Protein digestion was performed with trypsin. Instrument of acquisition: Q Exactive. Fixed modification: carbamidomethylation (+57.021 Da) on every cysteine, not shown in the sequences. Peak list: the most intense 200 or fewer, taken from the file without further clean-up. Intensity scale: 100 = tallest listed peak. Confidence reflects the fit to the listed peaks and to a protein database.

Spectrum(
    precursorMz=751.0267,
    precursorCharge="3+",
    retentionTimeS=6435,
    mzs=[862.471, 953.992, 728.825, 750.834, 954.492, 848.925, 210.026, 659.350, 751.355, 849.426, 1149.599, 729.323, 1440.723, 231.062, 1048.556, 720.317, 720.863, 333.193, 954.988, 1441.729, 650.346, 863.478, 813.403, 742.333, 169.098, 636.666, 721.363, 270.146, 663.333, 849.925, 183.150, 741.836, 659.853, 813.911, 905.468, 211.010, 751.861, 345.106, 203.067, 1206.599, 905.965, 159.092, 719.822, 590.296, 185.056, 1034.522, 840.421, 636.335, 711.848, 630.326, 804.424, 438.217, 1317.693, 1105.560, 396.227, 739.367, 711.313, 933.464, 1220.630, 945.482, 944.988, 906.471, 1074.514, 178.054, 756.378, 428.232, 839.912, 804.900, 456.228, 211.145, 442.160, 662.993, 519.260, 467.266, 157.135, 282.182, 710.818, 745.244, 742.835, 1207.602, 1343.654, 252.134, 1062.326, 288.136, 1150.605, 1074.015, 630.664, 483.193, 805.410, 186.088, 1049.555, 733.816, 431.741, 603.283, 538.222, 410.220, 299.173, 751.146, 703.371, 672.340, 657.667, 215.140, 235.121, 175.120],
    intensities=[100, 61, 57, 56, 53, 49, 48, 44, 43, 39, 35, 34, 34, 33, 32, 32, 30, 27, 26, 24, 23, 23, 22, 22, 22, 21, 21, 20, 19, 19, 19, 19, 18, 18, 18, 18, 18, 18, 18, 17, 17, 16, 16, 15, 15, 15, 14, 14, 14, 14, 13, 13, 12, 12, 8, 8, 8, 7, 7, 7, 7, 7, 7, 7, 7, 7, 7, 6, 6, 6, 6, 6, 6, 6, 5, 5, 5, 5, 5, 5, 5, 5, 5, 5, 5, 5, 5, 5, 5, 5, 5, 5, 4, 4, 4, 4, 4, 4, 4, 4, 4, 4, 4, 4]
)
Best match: DDNPLANAPHTATETLAGEWK - high
PTMs: none | Formula: C97H147N27O35 | Precursor error: +1.3 ppm | Share of listed intensity explained: 50% | Bonds covered: 17 of 20 | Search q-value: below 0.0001 | Precursor neutral mass: 2250.058 Da | Order taken from the database: G18-E19, W20-K21
Peak annotations: immonium W = 159.09, int(AP) = 169.10, int(PL-28) = 183.15, int(AN) = 186.09, a(2) = 203.07, int(PL) = 211.15, int(TL) = 215.14, b(2) = 231.06, int(PH) = 235.12, int(PLA) = 282.18, int(LAN) = 299.17, y(2) = 333.19, b(3) = 345.11, int(NPLA) = 396.23, b(4) = 442.16, int(PLANA) = 467.27, y(4) = 519.26, b(5)-17 = 538.22, y(5) = 590.30, y(18)^3 = 636.34, y(18)^3 13C = 636.67, y(12)-18^2 = 663.33, y(12)^2 = 672.34, y(6) = 703.37, y(13)-18^2 = 711.85, y(13)^2 = 720.86, y(13)^2 13C = 721.36, y(14)^2 = 756.38, y(7) = 804.42, y(15)-17^2 = 804.90, y(15)^2 = 813.40, y(15)^2 13C = 813.91, y(16)-18^2 = 839.91, y(16)-17^2 = 840.42, y(16)^2 = 848.93, y(16)^2 13C = 849.43, y(16)^2 13C2 = 849.93, y(17)^2 = 905.47, y(17)^2 13C = 905.97, y(17)^2 13C2 = 906.47, y(8) = 933.46, y(18)-18^2 = 944.99, y(18)-18^2 13C = 945.48, y(18)^2 = 953.99, y(18)^2 13C = 954.49, y(18)^2 13C2 = 954.99, y(9) = 1034.52, y(10) = 1105.56, y(11) = 1206.60, y(11) 13C = 1207.60, y(12) = 1343.65, y(13) = 1440.72, y(13) 13C = 1441.73